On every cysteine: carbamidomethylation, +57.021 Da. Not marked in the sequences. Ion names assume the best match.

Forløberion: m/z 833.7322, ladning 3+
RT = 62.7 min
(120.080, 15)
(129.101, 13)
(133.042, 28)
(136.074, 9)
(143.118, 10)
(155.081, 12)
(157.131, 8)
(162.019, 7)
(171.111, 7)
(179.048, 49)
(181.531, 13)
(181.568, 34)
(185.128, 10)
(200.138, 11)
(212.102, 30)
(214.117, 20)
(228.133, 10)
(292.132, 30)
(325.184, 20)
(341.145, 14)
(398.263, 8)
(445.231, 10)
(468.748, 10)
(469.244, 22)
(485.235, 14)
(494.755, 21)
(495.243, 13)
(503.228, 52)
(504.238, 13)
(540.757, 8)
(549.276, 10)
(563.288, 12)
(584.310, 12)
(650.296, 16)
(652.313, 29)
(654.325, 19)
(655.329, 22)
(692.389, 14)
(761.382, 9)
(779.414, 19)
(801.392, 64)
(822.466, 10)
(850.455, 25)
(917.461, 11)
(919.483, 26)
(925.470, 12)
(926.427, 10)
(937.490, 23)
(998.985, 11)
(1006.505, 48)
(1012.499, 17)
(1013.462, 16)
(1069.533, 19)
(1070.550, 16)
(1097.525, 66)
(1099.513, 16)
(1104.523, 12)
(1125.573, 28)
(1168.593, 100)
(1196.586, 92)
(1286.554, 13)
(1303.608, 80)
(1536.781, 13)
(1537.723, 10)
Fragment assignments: 120.080 imm F, 133.042 imm C(cam), 143.118 a2, 155.081 internal PG, 171.111 b2, 179.048 y1, 200.138 internal NL-CO, 212.102 internal PN, 228.133 internal NL, 292.132 y2, 325.184 internal PNL, 341.145 internal PGAD, 469.244 b9++, 503.228 y4, 540.757 b10-NH3++, 650.296 y5, 652.313 y12++, 692.389 b6, 779.414 b7, 850.455 b8, 919.483 b9-H2O, 925.470 b18++, 937.490 b9, 998.985 b19++, 1097.525 b10, 1104.523 b21++, 1168.593 a11, 1196.586 b11, 1303.608 y12
Potential peptides: {"AVARFFSASCVPGADKGQFPNLC": "firm"}
PTMs: only the fixed ones; Monoisotopic mass: 2498.1835 Da; Cleavages seen: 11 of 22; Species: Homo sapiens; Observed mass: 2498.175 Da; Order taken from the database: A1-V2, A3-F6, P12-Q18, P20-N21

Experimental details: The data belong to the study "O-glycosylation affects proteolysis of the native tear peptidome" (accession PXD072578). The analysed material came from Homo sapiens. Endogenous (native) tear fluid peptides were profiled to characterise circulating O-glycopeptides and how O-glycan proximity affects proteolytic cleavage. Tear fluid from two individual donors and one pooled sample was analysed label-free without enzymatic digestion. Experimental condition: material: tear fluid; extract: endogenous peptides (10 kDa filtrate). The analysis was done without digesting the sample with a protease. Measured on Orbitrap Eclipse (HCD).